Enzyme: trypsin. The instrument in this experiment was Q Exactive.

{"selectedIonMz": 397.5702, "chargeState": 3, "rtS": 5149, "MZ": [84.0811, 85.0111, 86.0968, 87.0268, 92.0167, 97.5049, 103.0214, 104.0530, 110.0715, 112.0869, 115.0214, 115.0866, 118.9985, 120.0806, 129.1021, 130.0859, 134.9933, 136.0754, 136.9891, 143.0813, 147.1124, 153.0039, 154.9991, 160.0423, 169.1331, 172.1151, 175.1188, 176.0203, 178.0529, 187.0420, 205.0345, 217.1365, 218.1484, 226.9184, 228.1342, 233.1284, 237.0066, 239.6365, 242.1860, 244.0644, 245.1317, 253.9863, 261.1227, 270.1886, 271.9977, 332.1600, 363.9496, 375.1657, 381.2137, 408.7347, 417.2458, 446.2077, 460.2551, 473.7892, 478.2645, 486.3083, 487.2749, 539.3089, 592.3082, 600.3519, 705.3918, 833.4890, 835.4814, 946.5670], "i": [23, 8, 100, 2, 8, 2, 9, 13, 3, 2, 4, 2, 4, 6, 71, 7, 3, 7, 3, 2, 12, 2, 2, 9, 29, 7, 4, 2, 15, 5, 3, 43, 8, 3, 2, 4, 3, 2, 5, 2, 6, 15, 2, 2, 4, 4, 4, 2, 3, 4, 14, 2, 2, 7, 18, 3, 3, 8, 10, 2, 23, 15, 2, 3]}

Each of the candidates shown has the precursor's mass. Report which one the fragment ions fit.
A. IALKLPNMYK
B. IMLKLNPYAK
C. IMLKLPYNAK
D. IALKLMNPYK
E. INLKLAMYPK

The answer is B, IMLKLNPYAK.

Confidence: near certain
Explained peaks: imm(K-NH3) (84.0811), imm(L/I) (86.0968), imm(M) (104.0530), y1-H2O+ (129.1021), y1-NH3+ (130.0859), imm(Y) (136.0754), y1+ (147.1124), a2+ (217.1365), y2+ (218.1484), int(LN) (228.1342), int(PY-CO) (233.1284), y4++ (239.6365), int(LK) (242.1860), b2+ (245.1317), int(PY) (261.1227), int(PYA) (332.1600), int(NPY) (375.1657), y3+ (381.2137), y7-NH3++ (408.7347), y7++ (417.2458), y4-H2O+ (460.2551), y8++ (473.7892), y4+ (478.2645), b4+ (486.3083), b8++ (487.2749), y9++ (539.3089), y5+ (592.3082), y6+ (705.3918), y7+ (833.4890), y8+ (946.5670)